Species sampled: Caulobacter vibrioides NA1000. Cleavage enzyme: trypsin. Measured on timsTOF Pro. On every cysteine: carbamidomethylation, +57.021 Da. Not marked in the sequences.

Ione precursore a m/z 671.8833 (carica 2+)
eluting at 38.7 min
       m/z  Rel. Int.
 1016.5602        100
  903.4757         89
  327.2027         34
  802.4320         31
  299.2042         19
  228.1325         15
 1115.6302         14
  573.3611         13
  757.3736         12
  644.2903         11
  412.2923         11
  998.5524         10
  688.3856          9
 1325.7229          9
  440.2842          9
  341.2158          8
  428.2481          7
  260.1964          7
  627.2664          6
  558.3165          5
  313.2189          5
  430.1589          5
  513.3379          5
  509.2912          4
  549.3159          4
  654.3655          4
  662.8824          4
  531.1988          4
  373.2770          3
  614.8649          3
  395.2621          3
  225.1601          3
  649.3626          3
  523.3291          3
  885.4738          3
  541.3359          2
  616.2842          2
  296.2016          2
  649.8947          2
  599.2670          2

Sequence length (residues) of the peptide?
Peptide length = 13 residues.

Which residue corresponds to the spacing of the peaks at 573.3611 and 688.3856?
Peak-to-peak difference 115.0245; matches aspartate (D), residue mass 115.0269.

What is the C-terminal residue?
K = lysine.

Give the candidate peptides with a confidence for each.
{"GGLVLTNDEAIIK": 0.99}

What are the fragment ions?
260.1964: y2, 373.2770: y3, 573.3611: y5, 688.3856: y6, 802.4320: y7, 903.4757: y8, 1016.5602: y9, 1115.6302: y10, 558.3165: y10++, 614.8649: y11++, 228.1325: b3, 327.2027: b4, 440.2842: b5, 541.3359: b6, 885.4738: y8-H2O, 998.5524: y9-H2O, 549.3159: y10-H2O++, 523.3291: b6-H2O, 412.2923: a5, 513.3379: a6, 662.8824: precursor-H2O++, 428.2481: int(VLTN), 430.1589: int(NDEA)